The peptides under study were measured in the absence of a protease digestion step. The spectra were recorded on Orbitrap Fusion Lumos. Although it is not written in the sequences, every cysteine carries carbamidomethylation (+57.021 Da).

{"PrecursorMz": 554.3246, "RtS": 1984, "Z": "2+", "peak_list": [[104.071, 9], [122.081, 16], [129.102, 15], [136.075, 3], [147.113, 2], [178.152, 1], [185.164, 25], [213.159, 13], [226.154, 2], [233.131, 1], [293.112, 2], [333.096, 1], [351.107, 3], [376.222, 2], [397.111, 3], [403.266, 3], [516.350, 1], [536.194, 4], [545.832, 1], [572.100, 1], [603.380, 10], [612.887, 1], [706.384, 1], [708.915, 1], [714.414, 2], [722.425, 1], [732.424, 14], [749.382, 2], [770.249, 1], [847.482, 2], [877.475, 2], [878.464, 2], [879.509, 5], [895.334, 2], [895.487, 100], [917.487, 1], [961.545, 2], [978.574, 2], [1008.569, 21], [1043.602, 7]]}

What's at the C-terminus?
Lysine, symbol K.

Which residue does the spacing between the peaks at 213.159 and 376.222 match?
The peaks are 163.063 apart, matching tyrosine (Y) with residue mass 163.063.

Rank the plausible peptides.
VIYESIKQK [0.99]

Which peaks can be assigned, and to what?
y1 = 147.11, y3 = 403.27, y4 = 516.35, y5 = 603.38, y6 = 732.42, y7 = 895.49, y8 = 1008.57, b2 = 213.16, b3 = 376.22, y1-H2O = 129.10, y6-H2O = 714.41, y7-H2O = 877.48, y7-NH3 = 878.46, a2 = 185.16, YE internal = 293.11, imm. Y = 136.08

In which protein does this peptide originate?
Solute carrier family 25 member 36 (SLC25A36, Q96CQ1), residues 195 to 203.

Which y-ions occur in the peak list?
y1, y3, y4, y5, y6, y7 and y8.